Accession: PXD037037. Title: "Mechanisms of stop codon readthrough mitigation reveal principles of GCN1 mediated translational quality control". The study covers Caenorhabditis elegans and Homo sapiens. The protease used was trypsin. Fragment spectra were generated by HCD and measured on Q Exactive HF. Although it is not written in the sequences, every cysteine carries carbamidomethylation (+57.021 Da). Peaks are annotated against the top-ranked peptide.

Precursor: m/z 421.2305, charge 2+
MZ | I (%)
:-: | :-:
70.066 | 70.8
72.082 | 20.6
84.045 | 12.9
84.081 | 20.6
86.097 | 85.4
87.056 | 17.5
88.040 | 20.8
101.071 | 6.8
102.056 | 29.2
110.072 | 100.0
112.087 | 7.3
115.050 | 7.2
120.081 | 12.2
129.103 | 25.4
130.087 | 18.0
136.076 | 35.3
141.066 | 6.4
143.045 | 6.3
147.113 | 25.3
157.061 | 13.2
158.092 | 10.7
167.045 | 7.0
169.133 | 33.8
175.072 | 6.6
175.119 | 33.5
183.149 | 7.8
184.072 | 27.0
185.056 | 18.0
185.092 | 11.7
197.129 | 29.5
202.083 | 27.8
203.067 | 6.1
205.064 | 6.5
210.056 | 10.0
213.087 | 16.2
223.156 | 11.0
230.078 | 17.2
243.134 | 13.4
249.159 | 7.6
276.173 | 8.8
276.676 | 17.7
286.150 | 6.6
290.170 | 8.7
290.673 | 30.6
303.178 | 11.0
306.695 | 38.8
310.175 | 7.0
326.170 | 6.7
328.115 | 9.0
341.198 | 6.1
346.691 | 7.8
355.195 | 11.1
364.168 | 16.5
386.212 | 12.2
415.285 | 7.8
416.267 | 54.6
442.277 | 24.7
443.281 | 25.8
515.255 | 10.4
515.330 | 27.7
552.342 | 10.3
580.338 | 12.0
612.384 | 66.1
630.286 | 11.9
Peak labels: 86.10 immonium L/I; 70.07 immonium P; 612.38 y5; 416.27 y3; 306.70 y5++; 175.12 y1; 202.08 a2; 515.33 y4; 88.04 immonium D; 72.08 immonium V; 87.06 a1; 230.08 b2; 84.05 immonium Q-NH3; 303.18 y2; 158.09 y1-NH3; 112.09 immonium R-NH3; 101.07 immonium Q; 286.15 y2-NH3
Best candidate: NDPVIQR
P(correct): 0.98
Theoretical neutral mass: 840.4454 Da; Share of listed intensity explained: 41%; Cleavages seen: 5 of 6; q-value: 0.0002; Precursor neutral mass: 840.446 Da